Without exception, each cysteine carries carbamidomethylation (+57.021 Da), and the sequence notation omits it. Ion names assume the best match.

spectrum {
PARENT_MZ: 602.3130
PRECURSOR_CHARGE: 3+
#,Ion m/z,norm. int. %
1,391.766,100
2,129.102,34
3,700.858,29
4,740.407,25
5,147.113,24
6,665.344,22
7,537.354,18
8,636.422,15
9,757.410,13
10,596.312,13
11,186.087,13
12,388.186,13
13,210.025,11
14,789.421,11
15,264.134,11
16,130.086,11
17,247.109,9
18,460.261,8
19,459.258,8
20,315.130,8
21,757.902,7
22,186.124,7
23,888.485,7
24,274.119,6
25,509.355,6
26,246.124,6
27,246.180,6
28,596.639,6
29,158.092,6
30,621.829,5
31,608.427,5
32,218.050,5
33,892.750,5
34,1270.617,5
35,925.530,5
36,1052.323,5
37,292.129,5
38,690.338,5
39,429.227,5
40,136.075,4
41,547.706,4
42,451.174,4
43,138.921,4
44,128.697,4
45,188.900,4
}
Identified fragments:
147.113 y1
740.407 y6
925.530 y8
621.829 y11^2+
665.344 y12^2+
700.858 y13^2+
757.410 y14^2+
292.129 b2
129.102 y1-18
130.086 y1-17
274.119 b2-18
388.186 b3-17
264.134 a2
596.312 precursor-18^3+
596.639 precursor-17^3+
136.075 immonium Y
Candidate peptides:
1. QYLASTSEGKPERNPK (prob. 90%)
Molecular formula: C77H125N23O27
Matched intensity: 43%
Stretches of unproven order: Q1-Y2, T6-E8, G9-K10, P11-P15

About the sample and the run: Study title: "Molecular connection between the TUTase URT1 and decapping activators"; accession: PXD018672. The sample comes from Arabidopsis thaliana. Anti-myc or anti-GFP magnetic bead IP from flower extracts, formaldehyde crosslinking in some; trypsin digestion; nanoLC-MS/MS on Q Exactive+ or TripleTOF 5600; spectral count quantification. Protease: trypsin.